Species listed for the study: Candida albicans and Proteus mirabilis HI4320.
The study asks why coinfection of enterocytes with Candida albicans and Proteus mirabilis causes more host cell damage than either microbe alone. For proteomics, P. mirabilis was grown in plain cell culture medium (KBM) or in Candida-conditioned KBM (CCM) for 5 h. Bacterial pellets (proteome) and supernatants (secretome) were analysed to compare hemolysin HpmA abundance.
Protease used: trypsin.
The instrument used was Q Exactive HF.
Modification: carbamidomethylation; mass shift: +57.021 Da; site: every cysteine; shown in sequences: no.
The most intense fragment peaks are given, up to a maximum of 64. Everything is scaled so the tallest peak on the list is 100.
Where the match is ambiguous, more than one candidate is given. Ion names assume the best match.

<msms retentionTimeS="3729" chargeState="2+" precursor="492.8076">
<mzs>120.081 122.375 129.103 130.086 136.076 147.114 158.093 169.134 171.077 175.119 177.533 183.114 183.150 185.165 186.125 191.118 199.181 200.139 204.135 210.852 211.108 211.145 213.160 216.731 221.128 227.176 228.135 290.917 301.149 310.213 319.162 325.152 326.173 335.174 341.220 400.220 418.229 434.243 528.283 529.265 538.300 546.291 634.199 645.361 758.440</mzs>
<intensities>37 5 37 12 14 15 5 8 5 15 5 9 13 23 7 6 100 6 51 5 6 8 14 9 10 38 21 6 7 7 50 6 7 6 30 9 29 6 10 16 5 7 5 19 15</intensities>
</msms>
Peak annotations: [(147.11, "y1"), (204.14, "y2"), (319.16, "y3"), (418.23, "y4"), (546.29, "y5"), (645.36, "y6"), (758.44, "y7"), (227.18, "b2"), (129.10, "y1-18"), (130.09, "y1-17"), (186.13, "y2-18"), (301.15, "y3-18"), (400.22, "y4-18"), (529.27, "y5-17"), (199.18, "a2"), (185.17, "int(IV-28)"), (200.14, "int(VQ-28)"), (213.16, "int(IV)"), (228.14, "int(VQ)"), (341.22, "int(IVQ)")]
Suggested sequence: LIIVQVN(+0.98)GK (confident, 99%)
PTMs: deamidation on N7
Chemical formula: C45H81N11O13
Monoisotopic mass: 983.6015 Da
Intensity explained: 70%
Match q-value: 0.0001
Protein match: Leucine--tRNA ligase (leuS, B4EV14)
Residues: 801-809
Organism: Proteus mirabilis
Order not fixed by the main ion series: none